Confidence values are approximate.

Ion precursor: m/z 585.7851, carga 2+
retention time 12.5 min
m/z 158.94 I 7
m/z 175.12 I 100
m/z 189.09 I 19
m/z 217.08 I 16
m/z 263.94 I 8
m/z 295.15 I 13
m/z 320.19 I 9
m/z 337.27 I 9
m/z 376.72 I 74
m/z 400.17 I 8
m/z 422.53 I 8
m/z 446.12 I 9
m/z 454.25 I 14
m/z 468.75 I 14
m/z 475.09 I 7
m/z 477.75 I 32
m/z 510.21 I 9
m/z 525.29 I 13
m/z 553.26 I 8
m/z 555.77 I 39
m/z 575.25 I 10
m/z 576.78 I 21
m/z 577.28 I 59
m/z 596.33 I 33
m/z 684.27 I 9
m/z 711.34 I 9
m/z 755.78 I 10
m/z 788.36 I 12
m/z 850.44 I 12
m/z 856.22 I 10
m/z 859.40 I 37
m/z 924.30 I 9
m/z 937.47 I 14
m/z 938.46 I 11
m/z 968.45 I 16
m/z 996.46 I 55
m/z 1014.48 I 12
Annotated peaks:
* 175.12 = y1+
* 454.25 = y4+
* 525.29 = y5+
* 596.33 = y6+
* 376.72 = y7++
* 477.75 = y9++
* 217.08 = b2+
* 575.25 = b5+
* 788.36 = b8+
* 859.40 = b9+
* 996.46 = b10+
* 295.15 = y2-NH3+
* 850.44 = y8-NH3+
* 937.47 = y9-NH3+
* 468.75 = y9-H2O++
* 189.09 = a2+
* 576.78 = precursor-H2O++
* 577.28 = precursor-NH3++
Matches: {"SESDRAAAAHR": "99%"}
Monoisotopic mass: 1169.5537 Da
Precursor error: +1.6 ppm
Explained intensity: 73%
Bonds covered: 8 of 10
Organism: Trichoplusia ni
Precursor neutral mass: 1169.556 Da
Order taken from the database: S1-E2, S3-D4

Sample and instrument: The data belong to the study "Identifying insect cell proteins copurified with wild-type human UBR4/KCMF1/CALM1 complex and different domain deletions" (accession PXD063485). Organism: Trichoplusia ni. Experimental condition: strain: High Five cells; material: purified recombinant human UBR4/KCMF1/CALM1 complex with copurified insect proteins; extract: HisTrap affinity and size-exclusion purification. Digestion of the proteins employed trypsin. Data were collected with HCD fragmentation on Orbitrap Exploris 480.